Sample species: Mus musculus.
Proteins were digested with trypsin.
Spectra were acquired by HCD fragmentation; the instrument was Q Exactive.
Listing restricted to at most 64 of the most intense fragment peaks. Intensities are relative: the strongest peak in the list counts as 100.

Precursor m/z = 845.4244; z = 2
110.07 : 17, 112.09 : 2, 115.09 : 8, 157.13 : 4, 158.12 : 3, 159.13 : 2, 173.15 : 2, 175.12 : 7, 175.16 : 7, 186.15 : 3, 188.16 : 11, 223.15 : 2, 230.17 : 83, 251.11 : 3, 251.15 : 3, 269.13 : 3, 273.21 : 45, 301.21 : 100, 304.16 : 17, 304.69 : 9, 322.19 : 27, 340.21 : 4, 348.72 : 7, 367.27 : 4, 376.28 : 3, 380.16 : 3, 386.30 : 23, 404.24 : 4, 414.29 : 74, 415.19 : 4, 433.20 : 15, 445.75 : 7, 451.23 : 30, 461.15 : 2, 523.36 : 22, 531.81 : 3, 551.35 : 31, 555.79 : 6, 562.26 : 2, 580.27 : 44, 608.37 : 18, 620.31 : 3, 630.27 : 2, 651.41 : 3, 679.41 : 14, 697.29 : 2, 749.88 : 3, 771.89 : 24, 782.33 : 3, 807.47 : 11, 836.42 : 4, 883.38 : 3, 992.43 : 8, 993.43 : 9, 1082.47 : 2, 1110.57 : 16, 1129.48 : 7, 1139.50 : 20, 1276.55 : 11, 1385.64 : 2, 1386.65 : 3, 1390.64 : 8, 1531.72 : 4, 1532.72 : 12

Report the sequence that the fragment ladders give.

The precursor appears at m/z 845.4244 with charge 2+; its neutral mass is 1688.834 Da.

Reading the y ions from the C-terminus, with water plus a proton (19.018) as the start:
y2 322.19: +303.17 = maybe F + R; order not shown
y3 451.23: +129.04 = E
y4 580.27: +129.04 = E
y6 782.33: +202.06 = maybe A + M, or D + S; order not shown
y7 883.38: +101.05 = T
y9 1082.47: +199.09 = maybe A + Q; order not shown
y10 1139.50: +57.03 = G
y11 1276.55: +137.05 = H
Remaining mass between the last y ion and MH+: 413.29 = maybe A + L/I, after taking off the terminal +229.16; order not shown

b ions in order from the N-terminus, measured from a proton (1.007):
b1 301.21: +300.20 = A with the terminal +229.16
b2 414.29: +113.08 = L/I
b3 551.35: +137.06 = H
b4 608.37: +57.02 = G
b5 679.41: +71.04 = A
b6 807.47: +128.06 = Q
b(n) 1110.57: +303.10 = residues not identified by this step

What the steps support is (tmt)-ALHGAQT<gap 202.06>EE<gap 303.17>; they leave the rest open. L stands for leucine or isoleucine, which have the same mass.

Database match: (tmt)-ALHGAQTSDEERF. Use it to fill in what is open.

202.06 Da is SD, whose residues add up to 202.059.
303.17 Da is RF, whose residues add up to 303.170.
Total: 1688.832 Da calculated, 1688.834 Da from the precursor.

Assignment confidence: near certain
Labelled peaks:
H immonium: 110.07
R-17 immonium: 112.09
int LH-28: 223.15
intact tag: 230.17
int LH: 251.15
a1: 273.21
b1: 301.21
y2: 322.19
a2: 386.30
b6^2: 404.24
b2: 414.29
int EER: 415.19
b7-18^2: 445.75
y3: 451.23
int SDEE: 461.15
a3: 523.36
b3: 551.35
b9^2: 555.79
y4-18: 562.26
y4: 580.27
b4: 608.37
b10^2: 620.31
y11-17^2: 630.27
a5: 651.41
b5: 679.41
y6: 782.33
b6: 807.47
prec-18^2: 836.42
y7: 883.38
y8-18: 993.43
y9: 1082.47
b9: 1110.57
y10: 1139.50
y11: 1276.55